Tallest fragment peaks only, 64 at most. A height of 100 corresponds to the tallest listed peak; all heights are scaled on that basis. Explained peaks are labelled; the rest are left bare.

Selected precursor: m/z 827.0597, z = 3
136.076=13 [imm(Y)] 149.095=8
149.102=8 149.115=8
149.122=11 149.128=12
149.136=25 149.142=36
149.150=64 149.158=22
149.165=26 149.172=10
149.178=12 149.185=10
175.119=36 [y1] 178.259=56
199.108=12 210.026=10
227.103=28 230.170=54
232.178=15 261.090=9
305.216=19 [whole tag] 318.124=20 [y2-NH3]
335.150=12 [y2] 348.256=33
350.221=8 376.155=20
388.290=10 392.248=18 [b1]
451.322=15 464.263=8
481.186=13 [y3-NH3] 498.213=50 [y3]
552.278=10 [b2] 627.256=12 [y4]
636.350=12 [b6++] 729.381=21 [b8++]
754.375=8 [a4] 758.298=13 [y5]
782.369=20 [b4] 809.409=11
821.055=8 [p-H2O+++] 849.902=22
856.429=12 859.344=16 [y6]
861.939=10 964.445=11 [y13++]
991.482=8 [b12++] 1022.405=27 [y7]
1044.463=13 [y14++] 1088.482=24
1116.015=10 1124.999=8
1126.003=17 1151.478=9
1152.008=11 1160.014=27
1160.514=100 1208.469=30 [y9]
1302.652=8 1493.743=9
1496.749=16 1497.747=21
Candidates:
#1 (+304.21)-SC(+57.02)TEGK(+304.21)GEYTMEYC(+57.02)R (almost certain)
Organism: Mus musculus

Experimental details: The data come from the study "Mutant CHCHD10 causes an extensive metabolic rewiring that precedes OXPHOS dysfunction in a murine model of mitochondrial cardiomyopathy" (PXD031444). Organism(s): Mus musculus. Sample conditions: material: heart. Protein digestion was performed with trypsin. The instrument was Orbitrap Fusion Lumos, and the fragmentation method was HCD.